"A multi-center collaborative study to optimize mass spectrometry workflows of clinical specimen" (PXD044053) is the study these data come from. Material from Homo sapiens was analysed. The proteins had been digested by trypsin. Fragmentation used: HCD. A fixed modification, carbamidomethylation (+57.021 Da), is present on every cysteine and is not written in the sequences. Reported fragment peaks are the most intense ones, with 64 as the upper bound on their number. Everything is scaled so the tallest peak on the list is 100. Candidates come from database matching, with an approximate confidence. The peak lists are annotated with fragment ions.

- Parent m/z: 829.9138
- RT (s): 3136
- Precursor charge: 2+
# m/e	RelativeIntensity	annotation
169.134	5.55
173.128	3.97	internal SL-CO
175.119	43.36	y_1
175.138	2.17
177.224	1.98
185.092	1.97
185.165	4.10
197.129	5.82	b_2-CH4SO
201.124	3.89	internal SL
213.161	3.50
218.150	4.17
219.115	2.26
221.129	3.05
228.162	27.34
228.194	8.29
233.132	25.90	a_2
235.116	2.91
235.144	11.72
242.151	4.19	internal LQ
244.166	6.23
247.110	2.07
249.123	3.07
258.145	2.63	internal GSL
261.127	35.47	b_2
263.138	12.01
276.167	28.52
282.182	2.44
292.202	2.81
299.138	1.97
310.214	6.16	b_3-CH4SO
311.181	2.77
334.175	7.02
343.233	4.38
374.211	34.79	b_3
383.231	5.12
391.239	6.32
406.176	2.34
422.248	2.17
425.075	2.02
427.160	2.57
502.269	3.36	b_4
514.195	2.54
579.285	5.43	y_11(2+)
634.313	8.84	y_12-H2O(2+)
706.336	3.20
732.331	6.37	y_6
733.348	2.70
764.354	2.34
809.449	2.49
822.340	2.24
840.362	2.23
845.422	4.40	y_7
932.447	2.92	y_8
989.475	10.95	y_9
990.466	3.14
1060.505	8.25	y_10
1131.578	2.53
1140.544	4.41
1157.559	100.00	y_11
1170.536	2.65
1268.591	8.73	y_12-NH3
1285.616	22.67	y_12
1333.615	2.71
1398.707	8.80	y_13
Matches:
- M[Oxidation]LLQPAGSLGSYSYR (prob. 0.99)
PTMs: oxidation on M1
Formula: C73H115N19O23S
Calculated monoisotopic mass: 1657.8134 Da
Explained intensity: 63%
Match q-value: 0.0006
Observed mass: 1657.813 Da
Peptide ends: one end was not made by the enzyme
Residues the ladder does not order: M1-L2, G10-Y14